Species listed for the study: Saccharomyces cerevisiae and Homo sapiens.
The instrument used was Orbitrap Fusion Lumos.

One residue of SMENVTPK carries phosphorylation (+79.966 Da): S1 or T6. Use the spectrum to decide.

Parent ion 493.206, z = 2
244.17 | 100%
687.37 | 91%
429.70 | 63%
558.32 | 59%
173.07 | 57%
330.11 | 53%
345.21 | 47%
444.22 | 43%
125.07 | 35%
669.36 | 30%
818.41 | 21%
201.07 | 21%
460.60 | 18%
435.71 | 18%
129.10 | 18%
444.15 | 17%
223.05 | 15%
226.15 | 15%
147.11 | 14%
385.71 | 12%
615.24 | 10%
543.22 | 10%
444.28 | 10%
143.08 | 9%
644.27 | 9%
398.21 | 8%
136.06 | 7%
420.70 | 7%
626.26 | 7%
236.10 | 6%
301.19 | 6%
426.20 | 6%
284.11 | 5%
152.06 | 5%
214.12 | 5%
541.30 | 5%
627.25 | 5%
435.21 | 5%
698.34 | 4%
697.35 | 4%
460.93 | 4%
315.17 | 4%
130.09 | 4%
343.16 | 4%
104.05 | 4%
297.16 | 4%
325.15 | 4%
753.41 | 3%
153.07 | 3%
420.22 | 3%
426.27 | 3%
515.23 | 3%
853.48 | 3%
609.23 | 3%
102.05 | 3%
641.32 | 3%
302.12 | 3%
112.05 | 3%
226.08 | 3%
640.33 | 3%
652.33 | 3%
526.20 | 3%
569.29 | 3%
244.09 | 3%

It sits on S1: S[Phospho]MENVTPK. Evidence: y3 at 345.21, y5 at 558.32 and y6 at 687.37. Fits S1. Does not fit T6.

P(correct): 99%
Annotation: imm. E at 102.05, imm. M at 104.05, y1-H2O at 129.10, y1-NH3 at 130.09, y1 at 147.11, b2-H3PO4 at 201.07, internal-NV at 214.12, internal-EN-H2O at 226.08, y2-H2O at 226.15, internal-EN at 244.09, y2 at 244.17, internal-NVT-H2O at 297.16, internal-NVT at 315.17, internal-ENV-H2O at 325.15, b3-H3PO4 at 330.11, internal-ENV at 343.16, y3 at 345.21, y4-H2O at 426.27, b4-H3PO4 at 444.15, parent-H3PO4++ at 444.22, y4 at 444.28, y5-NH3 at 541.30, b5-H3PO4 at 543.22, y5 at 558.32, b6-H3PO4 at 644.27, y6-H2O at 669.36, y6 at 687.37, y7 at 818.41